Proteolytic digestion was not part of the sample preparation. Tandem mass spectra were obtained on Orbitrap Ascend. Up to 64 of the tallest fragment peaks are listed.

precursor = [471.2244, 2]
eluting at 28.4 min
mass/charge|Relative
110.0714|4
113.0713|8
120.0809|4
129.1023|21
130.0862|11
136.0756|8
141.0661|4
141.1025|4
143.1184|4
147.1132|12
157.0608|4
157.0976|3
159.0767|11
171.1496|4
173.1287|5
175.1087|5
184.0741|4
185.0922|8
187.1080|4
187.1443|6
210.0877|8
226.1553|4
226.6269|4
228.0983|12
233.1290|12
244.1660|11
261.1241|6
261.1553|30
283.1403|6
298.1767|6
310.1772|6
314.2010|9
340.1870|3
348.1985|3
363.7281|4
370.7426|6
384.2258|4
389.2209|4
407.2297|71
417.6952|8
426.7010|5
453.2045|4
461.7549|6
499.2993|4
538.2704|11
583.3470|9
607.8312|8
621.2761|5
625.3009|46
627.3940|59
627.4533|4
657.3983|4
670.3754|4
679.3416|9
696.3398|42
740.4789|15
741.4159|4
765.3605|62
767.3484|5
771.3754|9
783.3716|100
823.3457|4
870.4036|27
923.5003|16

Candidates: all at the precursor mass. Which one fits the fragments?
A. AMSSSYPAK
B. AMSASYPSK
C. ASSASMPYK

Result: C, ASSASMPYK. Matching the b and y ions to the spectrum gives 2 for A, 2 for B and 9 for C.

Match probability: 99%
Annotated peaks: 147.1132 y1 | 310.1772 y2 | 407.2297 y3 | 538.2704 y4 | 625.3009 y5 | 696.3398 y6 | 783.3716 y7 | 870.4036 y8 | 159.0767 b2 | 129.1023 y1-H2O | 130.0862 y1-NH3 | 389.2209 y3-H2O | 261.1241 y4-NH3++ | 765.3605 y7-H2O | 426.7010 y8-H2O++ | 141.0661 b2-H2O | 228.0983 b3-H2O | 136.0756 imm Y